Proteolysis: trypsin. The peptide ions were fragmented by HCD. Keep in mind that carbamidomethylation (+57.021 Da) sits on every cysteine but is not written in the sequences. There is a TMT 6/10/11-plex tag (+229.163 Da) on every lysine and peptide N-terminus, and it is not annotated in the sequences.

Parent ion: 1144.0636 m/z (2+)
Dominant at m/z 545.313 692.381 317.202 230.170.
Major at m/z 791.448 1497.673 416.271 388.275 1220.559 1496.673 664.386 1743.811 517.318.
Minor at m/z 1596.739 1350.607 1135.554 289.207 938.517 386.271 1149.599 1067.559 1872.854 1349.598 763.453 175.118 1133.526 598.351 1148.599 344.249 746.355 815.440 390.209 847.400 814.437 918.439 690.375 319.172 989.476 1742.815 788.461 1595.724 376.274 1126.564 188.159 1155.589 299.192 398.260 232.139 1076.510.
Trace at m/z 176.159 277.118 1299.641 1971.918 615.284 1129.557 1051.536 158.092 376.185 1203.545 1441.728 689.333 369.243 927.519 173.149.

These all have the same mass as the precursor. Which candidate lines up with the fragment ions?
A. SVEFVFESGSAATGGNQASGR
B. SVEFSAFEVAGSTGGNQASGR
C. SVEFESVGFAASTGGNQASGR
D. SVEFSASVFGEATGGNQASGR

A, that is, SVEFVFESGSAATGGNQASGR.

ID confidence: 0.99
Assignments: 158.092 [y1-NH3], 175.118 [y1], 230.170 [intact tag], 232.139 [y2], 277.118 [int. EF], 289.207 [a1], 317.202 [b1], 319.172 [y3], 376.185 [int. VEF], 388.275 [a2], 390.209 [y4], 398.260 [b2-H2O], 416.271 [b2], 517.318 [a3], 545.313 [b3], 615.284 [y6-NH3], 664.386 [a4], 689.333 [y7], 692.381 [b4], 746.355 [y8], 763.453 [a5], 791.448 [b5], 847.400 [y9], 918.439 [y10], 938.517 [b6], 989.476 [y11], 1067.559 [b7], 1076.510 [y12], 1133.526 [y13], 1135.554 [parent-NH3^2+], 1220.559 [y14], 1349.598 [y15], 1350.607 [y15 M+1], 1496.673 [y16], 1497.673 [y16 M+1], 1742.815 [y18]